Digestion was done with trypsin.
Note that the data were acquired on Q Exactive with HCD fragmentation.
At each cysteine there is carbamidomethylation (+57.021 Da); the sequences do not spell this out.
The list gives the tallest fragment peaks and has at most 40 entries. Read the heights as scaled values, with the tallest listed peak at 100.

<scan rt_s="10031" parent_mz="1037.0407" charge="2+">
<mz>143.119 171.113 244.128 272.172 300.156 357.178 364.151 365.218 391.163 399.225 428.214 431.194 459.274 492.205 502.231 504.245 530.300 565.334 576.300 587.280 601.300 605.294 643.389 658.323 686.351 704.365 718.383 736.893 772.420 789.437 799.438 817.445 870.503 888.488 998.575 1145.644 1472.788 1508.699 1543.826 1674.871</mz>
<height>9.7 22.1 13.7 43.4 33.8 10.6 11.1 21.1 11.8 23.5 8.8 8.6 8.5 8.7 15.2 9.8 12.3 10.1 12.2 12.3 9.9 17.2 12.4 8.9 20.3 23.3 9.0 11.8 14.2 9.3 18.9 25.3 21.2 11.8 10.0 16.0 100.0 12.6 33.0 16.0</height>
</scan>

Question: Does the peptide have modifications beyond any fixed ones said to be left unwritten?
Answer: No, nothing to report.

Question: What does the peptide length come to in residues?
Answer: Residues: 20.

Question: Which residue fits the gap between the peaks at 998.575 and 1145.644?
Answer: Delta = 147.069; match: phenylalanine (F) (residue mass 147.068).

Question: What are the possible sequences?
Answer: AVEVMAPTEFQGAVIAGINR, 0.99

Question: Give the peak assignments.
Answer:
1472.79 → y14
300.16 → b3
1543.83 → y15
399.23 → b4
171.11 → b2
870.50 → y9
1145.64 → y11
1674.87 → y16
772.42 → y15 2+
643.39 → y6
530.30 → y5
736.89 → y14 2+
998.58 → y10
601.30 → b6
143.12 → a2
431.19 → int(EVMA)
459.27 → y4

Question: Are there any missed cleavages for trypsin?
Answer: No site was missed.

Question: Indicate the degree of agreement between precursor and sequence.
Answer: Error -2.7 ppm vs. calculated m/z 1037.0435.

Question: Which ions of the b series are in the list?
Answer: b2, b3, b4 and b6.